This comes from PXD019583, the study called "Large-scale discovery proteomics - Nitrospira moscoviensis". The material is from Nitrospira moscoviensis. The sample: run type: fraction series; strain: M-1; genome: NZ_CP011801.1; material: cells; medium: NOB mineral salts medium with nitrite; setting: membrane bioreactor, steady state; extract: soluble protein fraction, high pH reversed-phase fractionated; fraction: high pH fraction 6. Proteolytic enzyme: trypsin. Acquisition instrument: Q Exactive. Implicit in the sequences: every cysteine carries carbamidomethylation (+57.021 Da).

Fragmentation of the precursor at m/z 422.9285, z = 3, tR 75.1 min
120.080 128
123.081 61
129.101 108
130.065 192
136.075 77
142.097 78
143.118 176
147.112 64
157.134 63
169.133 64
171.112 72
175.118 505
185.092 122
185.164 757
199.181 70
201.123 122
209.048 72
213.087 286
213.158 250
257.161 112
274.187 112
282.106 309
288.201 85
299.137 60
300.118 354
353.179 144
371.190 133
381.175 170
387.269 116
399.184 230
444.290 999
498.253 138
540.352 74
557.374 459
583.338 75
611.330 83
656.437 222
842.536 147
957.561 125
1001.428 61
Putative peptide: LVPDSVVIGLVR - 99%
Calculated mass: 1265.7707 Da
Precursor error: -5.6 ppm
Matched intensity: 77%
Source protein: Adenylate kinase (adk, A0A0K2G9N7)
Neutral mass: 1265.764 Da
Marked peaks:
120.080 128 ?
123.081 61 ?
129.101 108 ?
130.065 192 ?
136.075 77 ?
142.097 78 ?
143.118 176 internal-IG-CO
147.112 64 ?
157.134 63 ?
169.133 64 ?
171.112 72 internal-IG
175.118 505 y1
185.092 122 internal-PD-CO
185.164 757 a2
199.181 70 ?
201.123 122 ?
209.048 72 ?
213.087 286 internal-PD
213.158 250 b2
257.161 112 y2-NH3
274.187 112 y2
282.106 309 internal-PDS-H2O
288.201 85 ?
299.137 60 ?
300.118 354 internal-PDS
353.179 144 ?
371.190 133 ?
381.175 170 ?
387.269 116 y3
399.184 230 internal-VPDS
444.290 999 y4
498.253 138 internal-PDSVV
540.352 74 y5-NH3
557.374 459 y5
583.338 75 a6
611.330 83 b6
656.437 222 y6
842.536 147 y8
957.561 125 y9
1001.428 61 ?